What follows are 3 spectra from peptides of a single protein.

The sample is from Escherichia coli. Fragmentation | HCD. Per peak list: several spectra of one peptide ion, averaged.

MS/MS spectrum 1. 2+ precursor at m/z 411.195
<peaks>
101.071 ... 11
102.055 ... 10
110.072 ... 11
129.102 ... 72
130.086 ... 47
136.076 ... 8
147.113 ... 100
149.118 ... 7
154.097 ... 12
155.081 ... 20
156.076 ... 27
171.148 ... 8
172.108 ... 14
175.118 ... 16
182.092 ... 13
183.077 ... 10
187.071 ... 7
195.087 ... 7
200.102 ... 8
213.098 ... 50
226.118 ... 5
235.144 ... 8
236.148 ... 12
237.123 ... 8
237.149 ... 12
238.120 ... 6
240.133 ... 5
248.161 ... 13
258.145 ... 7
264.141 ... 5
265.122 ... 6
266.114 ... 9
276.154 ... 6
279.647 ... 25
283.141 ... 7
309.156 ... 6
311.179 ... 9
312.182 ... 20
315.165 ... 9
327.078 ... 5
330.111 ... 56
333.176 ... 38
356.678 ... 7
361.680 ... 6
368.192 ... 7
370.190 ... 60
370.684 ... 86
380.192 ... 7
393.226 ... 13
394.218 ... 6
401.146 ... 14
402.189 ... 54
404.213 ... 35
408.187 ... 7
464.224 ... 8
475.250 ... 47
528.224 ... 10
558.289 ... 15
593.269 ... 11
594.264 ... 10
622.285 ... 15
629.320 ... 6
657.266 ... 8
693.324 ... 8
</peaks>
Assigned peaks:
ion	m/z
y1	147.11
y2	276.15
y3	333.18
y4	404.21
y5	475.25
y6	622.29
y7	693.32
b2	200.10
y1-H2O	129.10
y1-NH3	130.09
y2-H2O	258.15
y3-H2O	315.17
y6-CH4SO	558.29
y7-CH4SO	629.32
b2-H2O	182.09
b2-NH3	183.08
b3-CH4SO	283.14
b3-NH3	330.11
b4-NH3	401.15
b6-H2O	528.22
b7-H2O	657.27
a1	101.07
a2	172.11
precursor-H2O 2+	402.19
GE internal	187.07
immonium E	102.06
Possible identities:
- QAM[Oxidation]AAGEK 0.99

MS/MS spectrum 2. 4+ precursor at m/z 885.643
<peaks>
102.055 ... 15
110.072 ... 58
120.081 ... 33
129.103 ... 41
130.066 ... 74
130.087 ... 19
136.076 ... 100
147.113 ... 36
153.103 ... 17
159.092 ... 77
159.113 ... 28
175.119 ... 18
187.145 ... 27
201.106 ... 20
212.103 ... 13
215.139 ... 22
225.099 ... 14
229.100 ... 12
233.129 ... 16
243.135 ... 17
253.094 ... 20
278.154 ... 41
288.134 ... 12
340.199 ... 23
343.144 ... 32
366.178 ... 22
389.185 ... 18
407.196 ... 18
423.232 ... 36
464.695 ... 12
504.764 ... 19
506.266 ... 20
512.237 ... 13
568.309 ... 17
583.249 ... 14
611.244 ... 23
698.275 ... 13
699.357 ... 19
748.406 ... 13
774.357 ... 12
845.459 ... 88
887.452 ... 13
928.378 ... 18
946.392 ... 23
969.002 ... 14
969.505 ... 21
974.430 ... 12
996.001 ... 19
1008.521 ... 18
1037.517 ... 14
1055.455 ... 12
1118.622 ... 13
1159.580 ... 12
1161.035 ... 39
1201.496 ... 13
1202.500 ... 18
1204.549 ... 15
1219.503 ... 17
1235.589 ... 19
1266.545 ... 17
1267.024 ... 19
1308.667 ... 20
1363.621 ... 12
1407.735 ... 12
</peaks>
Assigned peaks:
ion	m/z
y1	147.11
y2	278.15
y3	407.20
y4	506.27
y6	748.41
y7	845.46
y7 2+	423.23
y8	1008.52
y8 2+	504.76
y15 2+	974.43
y18 2+	1161.04
y18 3+	774.36
y19 2+	1204.55
b2	229.10
b3	343.14
b5	611.24
b6	698.28
b8	946.39
b10	1219.50
y1-H2O	129.10
y1-NH3	130.09
y3-H2O	389.19
y11-H2O	1363.62
b8-H2O	928.38
b8-H2O 2+	464.70
b10-H2O	1201.50
a2	201.11
a5	583.25
PN internal	212.10
HS internal	225.10
TW internal	288.13
PNK internal	340.20
PNKVE internal	568.31
PNKVEM internal	699.36
immonium E	102.06
immonium H	110.07
immonium F	120.08
immonium Y	136.08
immonium W	159.09
b10-H2O iso1	1202.50
Possible identities:
- PMNMHSFTWSPYLNHEWDEEYPNKVEMK 0.99

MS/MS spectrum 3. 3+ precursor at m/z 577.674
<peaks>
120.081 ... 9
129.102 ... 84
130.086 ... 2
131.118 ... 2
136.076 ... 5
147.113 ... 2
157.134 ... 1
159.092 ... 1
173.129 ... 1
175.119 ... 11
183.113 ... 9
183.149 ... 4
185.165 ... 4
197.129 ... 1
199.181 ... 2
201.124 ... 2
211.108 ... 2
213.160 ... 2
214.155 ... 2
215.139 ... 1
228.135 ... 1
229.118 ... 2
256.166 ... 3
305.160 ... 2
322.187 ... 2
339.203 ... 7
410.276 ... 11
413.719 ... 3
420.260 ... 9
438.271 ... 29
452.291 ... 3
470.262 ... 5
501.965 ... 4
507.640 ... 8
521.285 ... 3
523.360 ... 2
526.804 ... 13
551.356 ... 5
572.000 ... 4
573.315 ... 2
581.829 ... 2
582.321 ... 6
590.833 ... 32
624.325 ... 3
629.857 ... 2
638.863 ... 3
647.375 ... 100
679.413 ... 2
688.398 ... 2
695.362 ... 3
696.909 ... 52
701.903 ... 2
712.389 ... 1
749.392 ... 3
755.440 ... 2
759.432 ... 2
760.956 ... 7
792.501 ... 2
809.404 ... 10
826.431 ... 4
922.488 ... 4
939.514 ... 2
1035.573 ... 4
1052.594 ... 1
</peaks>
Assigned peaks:
ion	m/z
y1	175.12
y2	322.19
y5	712.39
y6	826.43
y6 2+	413.72
y7	939.51
y7 2+	470.26
y8	1052.59
y8 2+	526.80
y9 2+	590.83
y10 2+	647.38
y11 2+	696.91
y12 2+	760.96
y12 3+	507.64
b2	211.11
b3	339.20
b4	438.27
b5	551.36
b6	679.41
b7	792.50
y2-NH3	305.16
y4-NH3	624.33
y5-NH3	695.36
y6-NH3	809.40
y7-NH3	922.49
y8-NH3	1035.57
y9-NH3 2+	582.32
y10-NH3 2+	638.86
y11-NH3 2+	688.40
b4-H2O	420.26
a2	183.11
a4	410.28
a5	523.36
precursor-NH3 3+	572.00
VL-CO internal	185.17
VL internal	213.16
IN internal	228.14
immonium F	120.08
immonium Y	136.08
Possible identities:
- Q[Gln->pyro-Glu]VKVLQLINAYRFR 0.99

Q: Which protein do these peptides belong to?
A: 2-oxoglutarate dehydrogenase E1 component (sucA, P0AFG3).

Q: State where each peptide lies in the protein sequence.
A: QVKVLQLINAYRFR (89-102), PMNMHSFTWSPYLNHEWDEEYPNKVEMK (525-552), QAMAAGEK (582-589).

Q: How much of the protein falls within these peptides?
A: The covered part amounts to 50 of 933 residues (5%).